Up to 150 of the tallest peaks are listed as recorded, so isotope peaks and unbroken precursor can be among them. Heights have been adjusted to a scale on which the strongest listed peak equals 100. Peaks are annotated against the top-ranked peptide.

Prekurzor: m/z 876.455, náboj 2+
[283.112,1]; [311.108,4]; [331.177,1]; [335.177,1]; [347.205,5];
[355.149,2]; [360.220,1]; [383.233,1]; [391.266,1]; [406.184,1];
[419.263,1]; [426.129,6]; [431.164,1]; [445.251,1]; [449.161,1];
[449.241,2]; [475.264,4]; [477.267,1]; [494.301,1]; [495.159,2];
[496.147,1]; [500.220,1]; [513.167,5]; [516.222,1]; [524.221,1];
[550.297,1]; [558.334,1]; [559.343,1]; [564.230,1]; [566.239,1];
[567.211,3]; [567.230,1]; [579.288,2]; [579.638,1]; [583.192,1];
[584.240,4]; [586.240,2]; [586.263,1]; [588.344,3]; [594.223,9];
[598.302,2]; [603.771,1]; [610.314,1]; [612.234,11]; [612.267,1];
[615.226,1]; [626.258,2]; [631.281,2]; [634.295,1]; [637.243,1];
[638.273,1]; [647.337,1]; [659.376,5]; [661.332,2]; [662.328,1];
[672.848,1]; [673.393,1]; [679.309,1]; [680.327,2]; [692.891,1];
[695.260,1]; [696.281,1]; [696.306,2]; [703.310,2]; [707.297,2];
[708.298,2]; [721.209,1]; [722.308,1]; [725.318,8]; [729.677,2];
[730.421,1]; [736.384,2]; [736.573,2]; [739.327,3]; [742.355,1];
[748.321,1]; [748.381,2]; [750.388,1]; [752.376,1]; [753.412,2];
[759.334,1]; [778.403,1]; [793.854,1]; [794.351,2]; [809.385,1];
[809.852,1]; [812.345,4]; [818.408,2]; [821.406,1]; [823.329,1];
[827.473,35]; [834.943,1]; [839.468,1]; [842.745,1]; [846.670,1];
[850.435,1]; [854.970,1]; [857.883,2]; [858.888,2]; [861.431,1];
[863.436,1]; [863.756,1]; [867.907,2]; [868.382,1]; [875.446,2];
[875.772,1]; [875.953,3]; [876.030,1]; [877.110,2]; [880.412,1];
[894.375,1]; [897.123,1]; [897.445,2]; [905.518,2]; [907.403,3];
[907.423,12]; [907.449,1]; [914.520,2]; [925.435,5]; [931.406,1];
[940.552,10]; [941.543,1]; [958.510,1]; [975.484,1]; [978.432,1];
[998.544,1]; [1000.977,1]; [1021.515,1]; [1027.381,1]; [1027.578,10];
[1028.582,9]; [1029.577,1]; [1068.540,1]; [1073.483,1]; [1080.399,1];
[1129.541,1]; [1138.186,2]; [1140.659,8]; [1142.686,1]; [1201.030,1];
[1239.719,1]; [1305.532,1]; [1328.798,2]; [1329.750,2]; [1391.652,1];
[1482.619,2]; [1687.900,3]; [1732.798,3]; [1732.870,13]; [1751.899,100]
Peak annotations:
- precursor, 1751.899
- y8, 827.473
- b8-H2O, 907.423
- b5, 612.234
- y10, 1027.578
- y9, 940.552
- b5-H2O, 594.223
- y10 iso1, 1028.582
- y11, 1140.659
- b6, 725.318
- b3, 426.129
- b8, 925.435
- y3, 347.205
- b4, 513.167
- y6, 659.376
- y4, 475.264
- b2, 311.108
- b7, 812.345
- a5, 584.240
- y5, 588.344
- b6-H2O, 707.297
- b7-H2O, 794.351
- b4-H2O, 495.159
- b6-H2O iso1, 708.298
- b8-CH4SO, 861.431
- y12, 1239.719
- y7, 730.421
- y10 iso2, 1029.577
- a2, 283.112
Matches:
#1 M[Oxidation]YDSVLSLPAALQATR (99%)
Modifications: oxidation on M1 | Theoretical neutral mass: 1750.8924 Da | Share of listed intensity explained: 60% | Bonds covered: 12 of 15 | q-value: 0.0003 | From protein: Claudin-7 (CLDN7, Q3B7N4) | Taxon: Bos taurus | Precursor neutral mass: 1750.895 Da

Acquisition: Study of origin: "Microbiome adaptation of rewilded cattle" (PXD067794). Derived from Bos taurus. The sample: material: feces; setting: rewilded free-ranging herd, forest and coastal foraging; extract: microbial cell protein, in-gel tryptic digest. The protease used was trypsin. Data acquired on timsTOF Pro.